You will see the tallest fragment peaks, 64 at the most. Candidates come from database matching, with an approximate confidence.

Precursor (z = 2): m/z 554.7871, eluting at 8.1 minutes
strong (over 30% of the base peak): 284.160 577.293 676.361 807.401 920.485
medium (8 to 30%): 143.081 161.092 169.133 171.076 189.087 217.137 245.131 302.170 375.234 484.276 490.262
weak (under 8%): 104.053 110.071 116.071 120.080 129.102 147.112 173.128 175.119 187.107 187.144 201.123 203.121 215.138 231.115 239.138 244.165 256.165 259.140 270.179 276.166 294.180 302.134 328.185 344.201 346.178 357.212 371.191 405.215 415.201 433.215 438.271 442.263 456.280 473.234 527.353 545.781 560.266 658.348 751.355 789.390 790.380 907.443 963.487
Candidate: STLMVSDVTR
Probability correct: 0.99
Lower-ranked matches: none in contention
Elemental formula: C45H81N13O17S
Mass error: +0.2 ppm
Explained intensity: 88%
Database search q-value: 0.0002
Annotated peaks:
- 104.053: immonium M
- 161.092: a2
- 171.076: b2-H2O
- 173.128: int(VT-CO)
- 175.119: y1
- 187.107: int(VS)
- 187.144: int(TL-CO)
- 189.087: b2
- 201.123: int(VT)
- 203.121: int(MV-CO)
- 215.138: int(TL)
- 217.137: int(LM-CO)
- 231.115: int(MV)
- 245.131: int(LM)
- 259.140: y2-NH3
- 276.166: y2
- 284.160: b3-H2O
- 302.134: int(VSD)
- 302.170: b3
- 344.201: int(LMV)
- 346.178: int(TLM)
- 375.234: y3
- 405.215: a4
- 415.201: b4-H2O
- 433.215: b4
- 473.234: y4-NH3
- 490.262: y4
- 545.781: p-H2O++
- 560.266: y5-NH3
- 577.293: y5
- 658.348: y6-H2O
- 676.361: y6
- 789.390: y7-H2O
- 790.380: y7-NH3
- 807.401: y7
- 920.485: y8

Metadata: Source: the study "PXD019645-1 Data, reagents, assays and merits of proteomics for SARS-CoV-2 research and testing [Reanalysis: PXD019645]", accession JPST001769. Digestion enzyme: trypsin. The instrument in this experiment was Orbitrap Fusion Lumos.